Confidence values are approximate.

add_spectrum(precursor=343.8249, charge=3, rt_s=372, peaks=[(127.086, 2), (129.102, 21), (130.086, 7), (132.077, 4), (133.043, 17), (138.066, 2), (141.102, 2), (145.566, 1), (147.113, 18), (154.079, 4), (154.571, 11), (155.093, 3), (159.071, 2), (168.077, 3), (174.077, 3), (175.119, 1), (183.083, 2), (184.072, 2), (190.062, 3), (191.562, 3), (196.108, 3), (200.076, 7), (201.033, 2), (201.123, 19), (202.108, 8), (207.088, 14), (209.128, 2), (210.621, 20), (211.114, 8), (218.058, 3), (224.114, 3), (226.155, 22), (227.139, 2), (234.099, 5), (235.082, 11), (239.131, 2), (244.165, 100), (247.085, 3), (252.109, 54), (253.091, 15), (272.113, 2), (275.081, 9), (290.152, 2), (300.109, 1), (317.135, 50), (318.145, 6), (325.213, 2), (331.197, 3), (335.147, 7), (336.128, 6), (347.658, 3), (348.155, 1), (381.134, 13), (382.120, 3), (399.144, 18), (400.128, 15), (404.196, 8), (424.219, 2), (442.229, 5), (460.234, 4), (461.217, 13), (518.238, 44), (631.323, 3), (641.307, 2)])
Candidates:
1. HNM[Oxidation]LGGC[Carbamidomethyl]PK | 99%
Molecular formula: C41H68N14O13S2
Error: -0.3 ppm
Bonds covered: 7 of 8
Taxon: Schistosoma japonicum
Measured neutral mass: 1028.453 Da
Residues the ladder does not order: H1-N2
Annotated peaks: y2 (244.165), b2 (252.109), y5 (518.238), y2-H2O (226.155), y1-H2O (129.102), y1 (147.113), b3 (399.144), immonium C(cam) (133.043), b3-H2O (381.134), y4 (461.217), b2-NH3 (235.082), internal-GGC[Carbamidomethyl] (275.081), y3 (404.196), y6 3+ (211.114), y1-NH3 (130.086), b3-CH4SO (335.147), b3 2+ (200.076), b2-H2O (234.099), b3-NH3 (382.120), internal-GC[Carbamidomethyl] (218.058), b3-NH3 2+ (191.562), y6 (631.323), a2 (224.114), internal-GC[Carbamidomethyl]-CO (190.062), y2-NH3 (227.139)

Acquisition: The sample was obtained from Arabidopsis thaliana. Sample conditions: material: recombinant GST-RCD1 protein; treatment: in vitro kinase assay with GST-PPK4; extract: TiO2 phosphopeptide enrichment. Protein cleavage by trypsin. Instrument used: Q Exactive HF. Fragmentation used: HCD.